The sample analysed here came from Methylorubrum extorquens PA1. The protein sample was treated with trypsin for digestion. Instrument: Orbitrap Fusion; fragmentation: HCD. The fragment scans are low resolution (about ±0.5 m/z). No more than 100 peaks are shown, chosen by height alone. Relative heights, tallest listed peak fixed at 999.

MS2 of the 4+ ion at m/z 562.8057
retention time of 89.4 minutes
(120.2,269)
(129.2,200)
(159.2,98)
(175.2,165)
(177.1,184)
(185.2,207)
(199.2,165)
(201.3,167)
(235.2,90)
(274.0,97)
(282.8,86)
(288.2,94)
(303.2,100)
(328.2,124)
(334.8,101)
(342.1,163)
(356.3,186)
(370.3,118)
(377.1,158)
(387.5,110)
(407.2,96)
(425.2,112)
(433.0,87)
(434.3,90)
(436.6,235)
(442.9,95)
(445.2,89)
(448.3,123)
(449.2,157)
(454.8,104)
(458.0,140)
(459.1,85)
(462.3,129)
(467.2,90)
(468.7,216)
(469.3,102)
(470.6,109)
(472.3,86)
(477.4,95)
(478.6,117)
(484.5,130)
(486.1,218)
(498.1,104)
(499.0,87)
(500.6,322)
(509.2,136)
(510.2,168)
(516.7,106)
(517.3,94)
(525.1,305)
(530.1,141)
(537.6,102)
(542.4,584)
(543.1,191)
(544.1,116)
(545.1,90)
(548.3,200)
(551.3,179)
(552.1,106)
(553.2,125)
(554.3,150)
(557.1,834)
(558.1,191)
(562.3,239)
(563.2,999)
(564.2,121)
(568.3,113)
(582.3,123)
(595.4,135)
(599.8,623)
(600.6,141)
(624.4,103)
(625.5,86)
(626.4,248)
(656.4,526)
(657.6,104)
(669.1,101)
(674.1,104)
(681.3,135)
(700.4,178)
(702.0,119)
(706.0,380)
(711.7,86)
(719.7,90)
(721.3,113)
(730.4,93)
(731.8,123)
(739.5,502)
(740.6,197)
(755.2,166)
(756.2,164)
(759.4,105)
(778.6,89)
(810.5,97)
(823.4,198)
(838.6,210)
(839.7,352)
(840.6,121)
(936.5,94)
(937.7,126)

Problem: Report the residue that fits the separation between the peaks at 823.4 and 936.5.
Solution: The gap comes to 113.1. The residue that fits is leucine or isoleucine (L/I), residue mass 113.1.

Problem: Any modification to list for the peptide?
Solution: Reportable modification: yes; oxidation on M15.

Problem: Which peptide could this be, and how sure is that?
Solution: LRDLAGLVVIDFIDM(+15.99)EEKR
How sure: confident

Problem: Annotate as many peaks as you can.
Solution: y9^2 599.8, y10^2 656.4, b7 739.5, y11^2 706.0, imm F 120.2, b6 626.4, b8 838.6, y6 823.4, b7 isotope 740.6, y1 175.2, b9 937.7, y2 303.2, y7 936.5

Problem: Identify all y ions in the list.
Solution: y1, y2, y6, y7, y9, y10 and y11.

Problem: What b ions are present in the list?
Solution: b6, b7, b8 and b9.

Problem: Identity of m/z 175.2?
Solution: m/z 175.2 represents y1, namely the last residue (R), charge 1+.